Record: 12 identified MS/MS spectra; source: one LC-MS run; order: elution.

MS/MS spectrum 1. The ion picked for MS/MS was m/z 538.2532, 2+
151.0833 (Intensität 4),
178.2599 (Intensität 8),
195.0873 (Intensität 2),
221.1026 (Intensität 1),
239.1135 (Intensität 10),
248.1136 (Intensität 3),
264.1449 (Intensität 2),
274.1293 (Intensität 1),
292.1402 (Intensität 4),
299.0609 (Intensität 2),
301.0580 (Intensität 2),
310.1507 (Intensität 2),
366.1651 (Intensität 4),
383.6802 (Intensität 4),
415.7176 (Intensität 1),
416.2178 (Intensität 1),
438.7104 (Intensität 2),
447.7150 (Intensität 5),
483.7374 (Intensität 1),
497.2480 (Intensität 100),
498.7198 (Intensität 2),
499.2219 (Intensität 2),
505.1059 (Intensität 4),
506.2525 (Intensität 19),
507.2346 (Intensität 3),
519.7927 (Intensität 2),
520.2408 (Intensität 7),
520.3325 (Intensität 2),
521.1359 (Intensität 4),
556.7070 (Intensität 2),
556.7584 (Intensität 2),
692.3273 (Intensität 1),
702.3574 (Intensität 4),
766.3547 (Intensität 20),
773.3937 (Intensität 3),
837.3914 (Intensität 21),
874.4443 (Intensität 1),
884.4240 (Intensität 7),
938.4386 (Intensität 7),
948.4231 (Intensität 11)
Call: HTAPM[+15.9949]RPSY
ID confidence: 99%
PTMs: oxidation on M5 | Calculated mass: 1074.4917 Da | Cleavages seen: 5 of 8 | Neutral mass: 1074.492 Da
What each peak is:
b2-H2O 221.1026
b2 239.1135
b3-H2O 292.1402
b3 310.1507
y3 366.1651
y6++ 383.6802
b8-H2O++ 438.7104
b8++ 447.7150
parent-CH4SO++ 506.2525
b6-H2O 692.3273
y6-CH4SO 702.3574
y6 766.3547
y7-CH4SO 773.3937
y7 837.3914
y8-CH4SO 874.4443
y8 938.4386

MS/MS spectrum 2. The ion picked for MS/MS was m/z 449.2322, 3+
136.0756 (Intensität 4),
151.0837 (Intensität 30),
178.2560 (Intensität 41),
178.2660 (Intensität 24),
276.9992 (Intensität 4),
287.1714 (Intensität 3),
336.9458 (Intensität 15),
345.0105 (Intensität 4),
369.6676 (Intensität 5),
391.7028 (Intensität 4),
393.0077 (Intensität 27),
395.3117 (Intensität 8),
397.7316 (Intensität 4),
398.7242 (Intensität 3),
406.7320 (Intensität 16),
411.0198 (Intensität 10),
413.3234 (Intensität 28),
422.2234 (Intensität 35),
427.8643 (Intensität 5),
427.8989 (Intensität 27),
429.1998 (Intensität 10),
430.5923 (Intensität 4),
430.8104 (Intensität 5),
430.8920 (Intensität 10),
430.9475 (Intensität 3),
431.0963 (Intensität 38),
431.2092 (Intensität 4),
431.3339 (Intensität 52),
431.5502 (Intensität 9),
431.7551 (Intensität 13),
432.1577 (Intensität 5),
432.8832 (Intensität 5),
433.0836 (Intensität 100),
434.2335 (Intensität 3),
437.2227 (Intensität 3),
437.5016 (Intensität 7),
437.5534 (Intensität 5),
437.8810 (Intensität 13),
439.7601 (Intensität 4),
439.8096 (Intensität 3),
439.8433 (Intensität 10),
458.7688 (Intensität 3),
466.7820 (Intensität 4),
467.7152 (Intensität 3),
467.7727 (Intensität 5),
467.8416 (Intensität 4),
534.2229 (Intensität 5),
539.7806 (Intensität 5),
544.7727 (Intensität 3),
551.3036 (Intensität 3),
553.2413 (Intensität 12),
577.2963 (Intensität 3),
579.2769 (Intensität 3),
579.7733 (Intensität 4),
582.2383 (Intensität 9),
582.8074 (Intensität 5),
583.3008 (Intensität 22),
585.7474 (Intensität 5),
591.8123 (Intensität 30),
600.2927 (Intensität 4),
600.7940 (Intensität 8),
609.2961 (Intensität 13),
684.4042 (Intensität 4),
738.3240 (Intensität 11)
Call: KEM[+15.9949]EQFVKKY
ID confidence: 90%
PTMs: oxidation on M3 | Calculated mass: 1344.6748 Da | Cleavages seen: 5 of 9 | Neutral mass: 1344.675 Da
What each peak is:
imm. Y 136.0756
y6++ 406.7320
parent-CH4SO+++ 427.8989
b4 534.2229
y8++ 544.7727
y9-CH4SO++ 577.2963
b9++ 582.8074
y9-H2O++ 600.2927
y9++ 609.2961
y5 684.4042

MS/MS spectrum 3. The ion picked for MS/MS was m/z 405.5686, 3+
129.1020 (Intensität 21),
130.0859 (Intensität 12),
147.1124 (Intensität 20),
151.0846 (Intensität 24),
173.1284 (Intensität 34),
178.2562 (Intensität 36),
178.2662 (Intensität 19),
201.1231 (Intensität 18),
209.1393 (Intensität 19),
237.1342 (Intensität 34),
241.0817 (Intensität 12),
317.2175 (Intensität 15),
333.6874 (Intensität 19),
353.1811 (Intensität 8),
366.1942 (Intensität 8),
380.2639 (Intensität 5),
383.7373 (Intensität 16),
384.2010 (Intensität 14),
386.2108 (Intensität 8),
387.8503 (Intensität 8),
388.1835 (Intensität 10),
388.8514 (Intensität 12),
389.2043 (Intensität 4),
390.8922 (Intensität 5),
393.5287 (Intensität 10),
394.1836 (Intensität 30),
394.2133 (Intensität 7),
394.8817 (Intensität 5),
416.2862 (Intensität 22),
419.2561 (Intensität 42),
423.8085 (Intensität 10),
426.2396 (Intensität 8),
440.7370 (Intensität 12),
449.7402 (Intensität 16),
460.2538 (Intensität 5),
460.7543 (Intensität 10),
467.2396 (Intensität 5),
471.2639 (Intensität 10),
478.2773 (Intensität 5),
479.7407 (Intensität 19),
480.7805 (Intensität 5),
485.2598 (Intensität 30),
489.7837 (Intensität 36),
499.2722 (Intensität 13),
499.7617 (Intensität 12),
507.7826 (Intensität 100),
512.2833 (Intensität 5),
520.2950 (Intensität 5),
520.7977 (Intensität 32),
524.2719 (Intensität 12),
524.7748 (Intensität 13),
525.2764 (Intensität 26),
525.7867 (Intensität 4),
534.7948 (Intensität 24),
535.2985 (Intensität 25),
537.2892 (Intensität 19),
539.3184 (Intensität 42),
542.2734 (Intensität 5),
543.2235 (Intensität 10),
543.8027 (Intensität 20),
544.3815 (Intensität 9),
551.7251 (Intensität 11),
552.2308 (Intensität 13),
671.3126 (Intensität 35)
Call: HVFTGEKVAVK
ID confidence: 99%
PTMs: none | Calculated mass: 1213.6819 Da | Cleavages seen: 8 of 10 | Neutral mass: 1213.684 Da
What each peak is:
y1-H2O 129.1020
y1-NH3 130.0859
y1 147.1124
a2 209.1393
b2 237.1342
y3 317.2175
b3-H2O 366.1942
b3 384.2010
y4 416.2862
b8-H2O++ 440.7370
b8++ 449.7402
b4-H2O 467.2396
y9-H2O++ 480.7805
y9++ 489.7837
b10-H2O++ 525.7867
b10++ 534.7948
b10++ 13C 535.2985
y10++ 539.3184
b5 542.2734
y5 544.3815
b6 671.3126

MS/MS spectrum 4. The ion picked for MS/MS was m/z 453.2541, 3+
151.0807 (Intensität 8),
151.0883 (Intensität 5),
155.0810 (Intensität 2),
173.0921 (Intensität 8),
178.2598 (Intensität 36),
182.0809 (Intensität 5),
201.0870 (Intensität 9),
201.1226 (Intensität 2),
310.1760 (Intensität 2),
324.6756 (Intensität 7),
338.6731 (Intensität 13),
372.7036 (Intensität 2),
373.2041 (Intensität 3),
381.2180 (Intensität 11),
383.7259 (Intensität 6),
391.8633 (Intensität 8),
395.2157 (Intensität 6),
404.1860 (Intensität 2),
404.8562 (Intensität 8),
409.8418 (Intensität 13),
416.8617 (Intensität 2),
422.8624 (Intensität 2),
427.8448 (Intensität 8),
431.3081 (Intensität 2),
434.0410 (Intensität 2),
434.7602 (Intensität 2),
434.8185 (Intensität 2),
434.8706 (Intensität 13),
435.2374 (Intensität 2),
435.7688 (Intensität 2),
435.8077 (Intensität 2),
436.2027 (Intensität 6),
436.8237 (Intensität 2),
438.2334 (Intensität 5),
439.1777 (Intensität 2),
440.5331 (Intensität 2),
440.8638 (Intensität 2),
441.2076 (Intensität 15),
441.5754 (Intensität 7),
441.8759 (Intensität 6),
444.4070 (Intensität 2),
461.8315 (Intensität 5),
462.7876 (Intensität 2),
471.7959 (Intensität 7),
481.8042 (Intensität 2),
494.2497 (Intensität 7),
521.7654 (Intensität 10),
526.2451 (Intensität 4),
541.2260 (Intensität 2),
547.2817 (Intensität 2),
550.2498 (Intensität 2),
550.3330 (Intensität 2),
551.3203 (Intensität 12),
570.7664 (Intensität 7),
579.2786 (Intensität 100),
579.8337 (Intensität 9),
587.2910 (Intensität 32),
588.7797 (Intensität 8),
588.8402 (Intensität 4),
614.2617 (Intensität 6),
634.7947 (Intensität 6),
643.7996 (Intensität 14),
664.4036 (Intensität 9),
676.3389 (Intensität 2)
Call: EEHKAVILQKY
ID confidence: 90%
PTMs: none | Calculated mass: 1356.7402 Da | Cleavages seen: 7 of 10 | Neutral mass: 1356.740 Da
What each peak is:
y1 182.0809
y2 310.1760
b6-H2O++ 338.6731
b7-H2O++ 395.2157
y3 438.2334
y8++ 481.8042
y9++ 550.3330
y4 551.3203
b10-H2O++ 579.8337
b10++ 588.8402
y5 664.4036
b6-H2O 676.3389

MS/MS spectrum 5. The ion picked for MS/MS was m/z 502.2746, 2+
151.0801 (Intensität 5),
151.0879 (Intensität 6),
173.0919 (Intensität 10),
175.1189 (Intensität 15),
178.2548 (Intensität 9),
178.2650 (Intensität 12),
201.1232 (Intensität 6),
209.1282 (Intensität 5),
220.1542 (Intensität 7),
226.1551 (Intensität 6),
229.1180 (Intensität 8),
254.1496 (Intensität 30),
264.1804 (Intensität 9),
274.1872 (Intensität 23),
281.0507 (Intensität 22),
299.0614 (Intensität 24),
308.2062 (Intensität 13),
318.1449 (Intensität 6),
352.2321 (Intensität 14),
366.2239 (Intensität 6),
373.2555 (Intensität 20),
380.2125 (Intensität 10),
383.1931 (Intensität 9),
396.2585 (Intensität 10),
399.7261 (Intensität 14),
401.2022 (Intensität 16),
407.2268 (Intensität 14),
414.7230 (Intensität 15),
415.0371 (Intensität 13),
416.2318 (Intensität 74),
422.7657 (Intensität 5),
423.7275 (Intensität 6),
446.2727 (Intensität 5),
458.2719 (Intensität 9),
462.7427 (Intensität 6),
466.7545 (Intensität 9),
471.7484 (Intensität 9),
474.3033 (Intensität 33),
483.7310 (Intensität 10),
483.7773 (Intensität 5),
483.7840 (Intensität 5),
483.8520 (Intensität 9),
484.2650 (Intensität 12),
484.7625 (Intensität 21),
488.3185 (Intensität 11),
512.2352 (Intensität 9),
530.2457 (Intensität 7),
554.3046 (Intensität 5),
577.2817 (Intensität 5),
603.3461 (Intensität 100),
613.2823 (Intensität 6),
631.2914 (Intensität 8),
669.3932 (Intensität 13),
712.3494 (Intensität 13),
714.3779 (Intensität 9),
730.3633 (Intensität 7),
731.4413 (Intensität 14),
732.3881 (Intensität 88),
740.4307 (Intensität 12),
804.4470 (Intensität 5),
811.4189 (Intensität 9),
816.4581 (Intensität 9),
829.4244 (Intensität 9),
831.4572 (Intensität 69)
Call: ATVEETVVR
ID confidence: 99%
PTMs: none | Calculated mass: 1002.5346 Da | Cleavages seen: 8 of 8 | Neutral mass: 1002.535 Da
What each peak is:
b2 173.0919
y1 175.1189
int(TV) 201.1232
int(VE) 229.1180
b3-H2O 254.1496
y2 274.1872
y3 373.2555
b4-H2O 383.1931
b4 401.2022
y7-H2O++ 407.2268
y7++ 416.2318
y8++ 466.7545
y4 474.3033
b5-H2O 512.2352
b5 530.2457
y5 603.3461
b6-H2O 613.2823
b6 631.2914
b7-H2O 712.3494
y6-H2O 714.3779
b7 730.3633
y6 732.3881
b8-H2O 811.4189
b8 829.4244
y7 831.4572

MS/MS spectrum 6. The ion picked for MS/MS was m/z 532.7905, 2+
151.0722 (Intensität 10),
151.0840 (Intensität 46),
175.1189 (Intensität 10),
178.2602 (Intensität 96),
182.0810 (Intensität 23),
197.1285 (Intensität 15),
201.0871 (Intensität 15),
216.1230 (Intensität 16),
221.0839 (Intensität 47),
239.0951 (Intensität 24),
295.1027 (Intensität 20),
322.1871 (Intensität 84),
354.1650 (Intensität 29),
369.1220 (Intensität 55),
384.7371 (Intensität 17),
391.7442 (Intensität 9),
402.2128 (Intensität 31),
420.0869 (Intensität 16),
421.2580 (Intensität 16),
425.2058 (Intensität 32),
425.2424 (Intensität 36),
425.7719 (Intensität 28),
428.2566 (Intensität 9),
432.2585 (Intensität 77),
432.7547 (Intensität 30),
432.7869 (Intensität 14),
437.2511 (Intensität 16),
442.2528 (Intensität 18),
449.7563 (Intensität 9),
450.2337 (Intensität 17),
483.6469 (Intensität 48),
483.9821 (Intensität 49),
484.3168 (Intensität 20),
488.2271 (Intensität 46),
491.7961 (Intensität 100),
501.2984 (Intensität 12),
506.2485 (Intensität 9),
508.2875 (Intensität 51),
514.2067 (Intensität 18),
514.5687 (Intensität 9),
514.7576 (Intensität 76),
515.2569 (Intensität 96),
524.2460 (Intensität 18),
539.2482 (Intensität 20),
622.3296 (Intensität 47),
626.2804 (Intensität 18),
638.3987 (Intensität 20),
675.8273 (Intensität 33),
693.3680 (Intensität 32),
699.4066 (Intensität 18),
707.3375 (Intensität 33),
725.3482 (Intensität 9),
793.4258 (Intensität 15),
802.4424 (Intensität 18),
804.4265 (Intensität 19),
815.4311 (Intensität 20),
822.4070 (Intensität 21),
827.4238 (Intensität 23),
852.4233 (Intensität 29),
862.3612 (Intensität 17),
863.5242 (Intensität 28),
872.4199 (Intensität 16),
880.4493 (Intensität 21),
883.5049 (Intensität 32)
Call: LASDLQRVY
ID confidence: 90%
PTMs: none | Calculated mass: 1063.5662 Da | Cleavages seen: 4 of 8 | Neutral mass: 1063.566 Da
What each peak is:
y1 182.0810
y3 437.2511
b8++ 442.2528
y6 793.4258
y7 880.4493
b8 883.5049

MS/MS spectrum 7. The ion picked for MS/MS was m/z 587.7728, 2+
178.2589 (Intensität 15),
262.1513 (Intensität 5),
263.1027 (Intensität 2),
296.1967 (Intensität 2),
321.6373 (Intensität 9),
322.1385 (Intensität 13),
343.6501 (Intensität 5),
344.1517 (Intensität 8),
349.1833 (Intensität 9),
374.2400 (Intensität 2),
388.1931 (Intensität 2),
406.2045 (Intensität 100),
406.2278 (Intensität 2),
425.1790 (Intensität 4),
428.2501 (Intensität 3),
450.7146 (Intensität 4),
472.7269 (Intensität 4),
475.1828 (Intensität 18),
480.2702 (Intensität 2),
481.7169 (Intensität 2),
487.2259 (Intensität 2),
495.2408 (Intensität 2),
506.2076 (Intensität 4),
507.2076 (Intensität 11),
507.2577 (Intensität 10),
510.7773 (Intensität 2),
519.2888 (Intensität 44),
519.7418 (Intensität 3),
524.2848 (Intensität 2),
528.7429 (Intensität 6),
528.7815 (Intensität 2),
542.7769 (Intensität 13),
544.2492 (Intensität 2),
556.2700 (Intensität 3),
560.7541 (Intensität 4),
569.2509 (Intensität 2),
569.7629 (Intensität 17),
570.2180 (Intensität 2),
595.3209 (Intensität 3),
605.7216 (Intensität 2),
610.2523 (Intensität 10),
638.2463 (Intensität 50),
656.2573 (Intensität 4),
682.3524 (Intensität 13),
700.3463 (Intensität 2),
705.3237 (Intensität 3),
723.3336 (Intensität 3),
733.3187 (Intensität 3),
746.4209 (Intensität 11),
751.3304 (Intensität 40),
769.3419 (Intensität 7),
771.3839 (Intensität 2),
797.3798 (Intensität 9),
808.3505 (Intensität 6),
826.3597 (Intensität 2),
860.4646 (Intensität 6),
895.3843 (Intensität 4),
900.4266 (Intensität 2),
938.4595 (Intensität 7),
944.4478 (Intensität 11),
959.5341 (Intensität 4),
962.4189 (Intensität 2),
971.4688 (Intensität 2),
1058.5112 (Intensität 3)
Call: ETFDYIGSSR
ID confidence: 99%
PTMs: none | Calculated mass: 1173.5302 Da | Cleavages seen: 7 of 9 | Neutral mass: 1173.531 Da
What each peak is:
y2 262.1513
int(FD) 263.1027
y3 349.1833
y4-H2O 388.1931
y4 406.2045
y8++ 472.7269
b4-H2O 475.1828
y5 519.2888
b5-H2O 638.2463
b5 656.2573
y6 682.3524
b6-H2O 751.3304
b6 769.3419
y7 797.3798
b7-H2O 808.3505
b7 826.3597
b8-H2O 895.3843
y8 944.4478

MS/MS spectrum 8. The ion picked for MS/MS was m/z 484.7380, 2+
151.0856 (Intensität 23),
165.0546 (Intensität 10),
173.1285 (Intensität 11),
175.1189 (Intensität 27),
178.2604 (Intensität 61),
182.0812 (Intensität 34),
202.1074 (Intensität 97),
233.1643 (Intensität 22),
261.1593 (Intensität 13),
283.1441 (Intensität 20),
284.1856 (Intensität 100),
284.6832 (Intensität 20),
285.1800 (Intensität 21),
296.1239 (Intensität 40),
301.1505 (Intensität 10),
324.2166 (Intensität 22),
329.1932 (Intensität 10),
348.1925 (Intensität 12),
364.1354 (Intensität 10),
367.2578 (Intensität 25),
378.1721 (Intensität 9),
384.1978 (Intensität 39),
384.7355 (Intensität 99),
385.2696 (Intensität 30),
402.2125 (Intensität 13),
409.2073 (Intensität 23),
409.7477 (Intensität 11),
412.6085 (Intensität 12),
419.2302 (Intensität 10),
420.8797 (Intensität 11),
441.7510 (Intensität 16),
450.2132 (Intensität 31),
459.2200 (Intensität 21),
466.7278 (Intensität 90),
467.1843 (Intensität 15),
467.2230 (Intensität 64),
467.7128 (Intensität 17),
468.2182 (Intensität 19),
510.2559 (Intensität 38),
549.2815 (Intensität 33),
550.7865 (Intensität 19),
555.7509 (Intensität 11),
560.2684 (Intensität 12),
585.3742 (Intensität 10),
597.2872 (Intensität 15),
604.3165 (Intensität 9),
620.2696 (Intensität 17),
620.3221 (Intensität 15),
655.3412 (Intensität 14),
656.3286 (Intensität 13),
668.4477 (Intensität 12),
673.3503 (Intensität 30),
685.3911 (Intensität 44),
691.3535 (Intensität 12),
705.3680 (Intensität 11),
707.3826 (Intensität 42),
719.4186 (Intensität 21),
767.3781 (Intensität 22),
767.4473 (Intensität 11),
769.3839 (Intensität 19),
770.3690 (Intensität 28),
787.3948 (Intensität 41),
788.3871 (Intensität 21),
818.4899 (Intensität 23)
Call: GLSNSTLNY
ID confidence: 99%
PTMs: none | Calculated mass: 967.4611 Da | Cleavages seen: 5 of 8 | Neutral mass: 967.461 Da
What each peak is:
y1 182.0812
y2 296.1239
y3 409.2073
b5 459.2200
y4 510.2559
b6 560.2684
y5 597.2872
b7-H2O 655.3412
b7-NH3 656.3286
b7 673.3503
b8-H2O 769.3839
b8-NH3 770.3690
b8 787.3948

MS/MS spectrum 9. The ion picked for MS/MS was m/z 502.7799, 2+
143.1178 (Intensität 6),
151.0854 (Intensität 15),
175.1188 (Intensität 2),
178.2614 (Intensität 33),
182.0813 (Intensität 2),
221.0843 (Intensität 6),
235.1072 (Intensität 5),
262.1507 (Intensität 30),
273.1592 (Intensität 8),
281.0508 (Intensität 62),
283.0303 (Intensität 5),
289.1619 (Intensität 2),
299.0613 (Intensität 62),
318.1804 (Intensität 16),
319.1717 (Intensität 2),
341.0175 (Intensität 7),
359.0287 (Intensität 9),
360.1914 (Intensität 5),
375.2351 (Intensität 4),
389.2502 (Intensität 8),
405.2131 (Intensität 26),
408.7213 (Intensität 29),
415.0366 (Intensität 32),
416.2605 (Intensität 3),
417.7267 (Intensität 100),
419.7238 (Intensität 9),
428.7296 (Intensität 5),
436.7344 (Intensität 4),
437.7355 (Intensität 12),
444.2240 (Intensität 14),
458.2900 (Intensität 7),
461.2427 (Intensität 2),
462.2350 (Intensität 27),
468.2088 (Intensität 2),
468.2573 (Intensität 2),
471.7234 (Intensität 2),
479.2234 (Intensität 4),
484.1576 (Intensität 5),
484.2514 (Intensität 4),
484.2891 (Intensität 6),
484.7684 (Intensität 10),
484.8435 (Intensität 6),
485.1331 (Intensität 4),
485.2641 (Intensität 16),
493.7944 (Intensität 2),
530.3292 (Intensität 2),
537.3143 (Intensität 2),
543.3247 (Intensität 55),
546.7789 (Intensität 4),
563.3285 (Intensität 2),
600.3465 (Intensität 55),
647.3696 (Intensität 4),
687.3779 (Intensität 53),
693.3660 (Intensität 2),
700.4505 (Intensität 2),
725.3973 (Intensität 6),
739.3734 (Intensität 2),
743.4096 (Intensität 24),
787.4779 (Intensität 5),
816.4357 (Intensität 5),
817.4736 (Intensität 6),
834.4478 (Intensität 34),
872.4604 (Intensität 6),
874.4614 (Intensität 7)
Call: GIFSGPAISR
ID confidence: 99%
PTMs: none | Calculated mass: 1003.5451 Da | Cleavages seen: 7 of 9 | Neutral mass: 1003.545 Da
What each peak is:
a2 143.1178
y1 175.1188
int(FS) 235.1072
y2 262.1507
b3 318.1804
y3 375.2351
b4 405.2131
y8-H2O++ 408.7213
y8++ 417.7267
b5-H2O 444.2240
b5 462.2350
y5 543.3247
y6 600.3465
y7 687.3779
b8-H2O 725.3973
b8 743.4096
y8-H2O 816.4357
y8 834.4478

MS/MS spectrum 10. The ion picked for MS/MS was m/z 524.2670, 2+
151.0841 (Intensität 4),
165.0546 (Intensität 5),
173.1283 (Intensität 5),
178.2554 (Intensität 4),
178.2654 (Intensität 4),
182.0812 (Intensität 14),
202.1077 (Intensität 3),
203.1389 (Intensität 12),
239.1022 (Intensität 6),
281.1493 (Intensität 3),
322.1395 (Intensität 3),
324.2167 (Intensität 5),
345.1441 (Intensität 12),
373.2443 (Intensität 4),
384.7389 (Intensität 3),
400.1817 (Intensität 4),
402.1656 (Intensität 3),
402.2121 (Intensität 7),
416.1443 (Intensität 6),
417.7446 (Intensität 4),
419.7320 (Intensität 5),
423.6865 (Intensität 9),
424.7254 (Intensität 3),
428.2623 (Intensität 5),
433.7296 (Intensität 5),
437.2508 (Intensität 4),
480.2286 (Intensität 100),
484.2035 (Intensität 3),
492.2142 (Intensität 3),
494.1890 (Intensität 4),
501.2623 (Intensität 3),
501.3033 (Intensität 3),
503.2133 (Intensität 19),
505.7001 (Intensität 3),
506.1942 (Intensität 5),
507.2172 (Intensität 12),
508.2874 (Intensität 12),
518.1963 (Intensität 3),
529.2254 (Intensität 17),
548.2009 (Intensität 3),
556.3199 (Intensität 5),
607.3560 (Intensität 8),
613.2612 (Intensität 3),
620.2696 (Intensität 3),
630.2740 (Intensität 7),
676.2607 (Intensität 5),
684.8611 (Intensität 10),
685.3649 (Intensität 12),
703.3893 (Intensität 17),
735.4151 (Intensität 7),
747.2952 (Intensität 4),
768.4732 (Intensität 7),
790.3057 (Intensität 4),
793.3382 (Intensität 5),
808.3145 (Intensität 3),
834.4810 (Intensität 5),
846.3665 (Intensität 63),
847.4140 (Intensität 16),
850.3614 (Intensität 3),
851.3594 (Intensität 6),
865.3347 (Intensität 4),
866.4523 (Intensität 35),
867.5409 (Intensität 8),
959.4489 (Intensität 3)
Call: SLARAGFYY
ID confidence: 99%
PTMs: none | Calculated mass: 1046.5185 Da | Cleavages seen: 5 of 8 | Neutral mass: 1046.519 Da
What each peak is:
a2 173.1283
y1 182.0812
y2 345.1441
b8-H2O++ 424.7254
b4 428.2623
b8++ 433.7296
y3 492.2142
b6 556.3199
y5 620.2696
b7 703.3893
y7 847.4140
b8 866.4523
Probably mixed in: MESAEQAVLA [z=2] - y2 203.1389, y4 373.2443, y5 501.3033, b5 548.2009, b6 676.2607, b7 747.2952, b8 846.3665, b9 959.4489

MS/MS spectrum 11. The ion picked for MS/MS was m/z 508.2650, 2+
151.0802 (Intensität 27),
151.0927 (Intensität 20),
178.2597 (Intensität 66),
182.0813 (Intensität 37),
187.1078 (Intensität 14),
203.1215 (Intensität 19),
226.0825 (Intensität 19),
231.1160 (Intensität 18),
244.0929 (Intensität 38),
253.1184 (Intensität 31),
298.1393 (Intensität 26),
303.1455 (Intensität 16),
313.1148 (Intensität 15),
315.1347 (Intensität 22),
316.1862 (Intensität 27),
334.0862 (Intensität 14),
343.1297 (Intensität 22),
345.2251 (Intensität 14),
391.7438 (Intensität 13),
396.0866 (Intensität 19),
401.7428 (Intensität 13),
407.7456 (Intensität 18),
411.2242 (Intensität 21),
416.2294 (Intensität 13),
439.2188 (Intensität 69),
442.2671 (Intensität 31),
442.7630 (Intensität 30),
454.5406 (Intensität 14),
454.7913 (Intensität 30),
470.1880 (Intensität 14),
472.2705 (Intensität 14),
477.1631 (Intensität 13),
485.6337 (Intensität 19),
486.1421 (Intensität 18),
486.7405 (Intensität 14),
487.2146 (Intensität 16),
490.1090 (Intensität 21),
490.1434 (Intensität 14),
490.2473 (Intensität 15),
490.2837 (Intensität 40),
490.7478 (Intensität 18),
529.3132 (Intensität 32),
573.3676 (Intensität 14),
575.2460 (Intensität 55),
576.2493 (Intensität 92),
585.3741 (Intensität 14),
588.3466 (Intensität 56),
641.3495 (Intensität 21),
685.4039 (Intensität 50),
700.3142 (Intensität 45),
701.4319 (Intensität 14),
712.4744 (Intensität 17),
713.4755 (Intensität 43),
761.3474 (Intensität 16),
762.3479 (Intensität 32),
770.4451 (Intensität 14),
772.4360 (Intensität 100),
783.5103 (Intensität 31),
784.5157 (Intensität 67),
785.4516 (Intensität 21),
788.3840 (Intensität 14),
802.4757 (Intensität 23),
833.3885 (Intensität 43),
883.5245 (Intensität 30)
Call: NESGVLLHF
ID confidence: 99%
PTMs: none | Calculated mass: 1014.5134 Da | Cleavages seen: 5 of 8 | Neutral mass: 1014.515 Da
What each peak is:
b2-H2O 226.0825
b2 244.0929
y2 303.1455
b3-H2O 313.1148
y3 416.2294
b5-NH3 470.1880
b5 487.2146
y4 529.3132
y6 685.4039
y7 772.4360

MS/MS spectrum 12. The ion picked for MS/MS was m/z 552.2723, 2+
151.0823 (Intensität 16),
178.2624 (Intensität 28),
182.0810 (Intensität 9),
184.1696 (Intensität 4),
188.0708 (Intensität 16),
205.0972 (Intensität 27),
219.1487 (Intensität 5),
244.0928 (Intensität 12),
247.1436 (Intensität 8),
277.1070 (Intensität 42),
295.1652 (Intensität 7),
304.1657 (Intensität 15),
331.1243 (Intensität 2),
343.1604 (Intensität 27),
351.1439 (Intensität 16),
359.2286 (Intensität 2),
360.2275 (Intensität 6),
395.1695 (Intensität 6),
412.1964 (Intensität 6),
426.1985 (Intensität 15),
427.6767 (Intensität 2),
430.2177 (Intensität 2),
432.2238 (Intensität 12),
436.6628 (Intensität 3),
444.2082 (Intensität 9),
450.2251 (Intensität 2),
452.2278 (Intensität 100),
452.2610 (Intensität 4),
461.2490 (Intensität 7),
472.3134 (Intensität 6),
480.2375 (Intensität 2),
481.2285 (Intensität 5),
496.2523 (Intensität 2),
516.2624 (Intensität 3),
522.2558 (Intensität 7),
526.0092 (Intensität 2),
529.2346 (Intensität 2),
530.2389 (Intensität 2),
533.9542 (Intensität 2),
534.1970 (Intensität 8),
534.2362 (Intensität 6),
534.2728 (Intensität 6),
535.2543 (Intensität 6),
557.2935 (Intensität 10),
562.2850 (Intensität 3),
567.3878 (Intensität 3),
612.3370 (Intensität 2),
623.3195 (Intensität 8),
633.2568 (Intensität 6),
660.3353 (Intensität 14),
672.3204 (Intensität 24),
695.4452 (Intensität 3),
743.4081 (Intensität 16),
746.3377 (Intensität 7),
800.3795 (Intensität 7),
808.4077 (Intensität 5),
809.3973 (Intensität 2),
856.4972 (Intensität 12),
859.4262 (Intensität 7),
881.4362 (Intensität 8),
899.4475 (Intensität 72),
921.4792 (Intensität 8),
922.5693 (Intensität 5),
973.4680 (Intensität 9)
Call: NESILDQVW
ID confidence: 99%
PTMs: none | Calculated mass: 1102.5295 Da | Cleavages seen: 7 of 8 | Neutral mass: 1102.530 Da
What each peak is:
y1 205.0972
b2 244.0928
y2 304.1657
b3 331.1243
int(DQV) 343.1604
b4-H2O 426.1985
y3 432.2238
b4 444.2082
b5 557.2935
y5 660.3353
b6 672.3204
b7 800.3795
b8-H2O 881.4362
b8 899.4475

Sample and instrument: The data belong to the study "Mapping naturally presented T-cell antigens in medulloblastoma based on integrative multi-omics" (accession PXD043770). Taxon: Homo sapiens. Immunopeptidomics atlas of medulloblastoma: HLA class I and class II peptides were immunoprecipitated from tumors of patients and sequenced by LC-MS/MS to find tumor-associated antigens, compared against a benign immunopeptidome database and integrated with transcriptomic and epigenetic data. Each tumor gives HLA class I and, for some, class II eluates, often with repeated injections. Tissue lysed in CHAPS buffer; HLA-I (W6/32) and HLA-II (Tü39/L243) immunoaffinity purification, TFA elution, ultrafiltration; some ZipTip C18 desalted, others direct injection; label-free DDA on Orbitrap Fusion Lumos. Recorded for this sample: material: brain tumor tissue; clinical group: medulloblastoma; extract: HLA class I immunoprecipitation (W6/32). The workflow contained no protease digestion step. Fragmentation was carried out by CID, with Orbitrap Fusion Lumos as the instrument.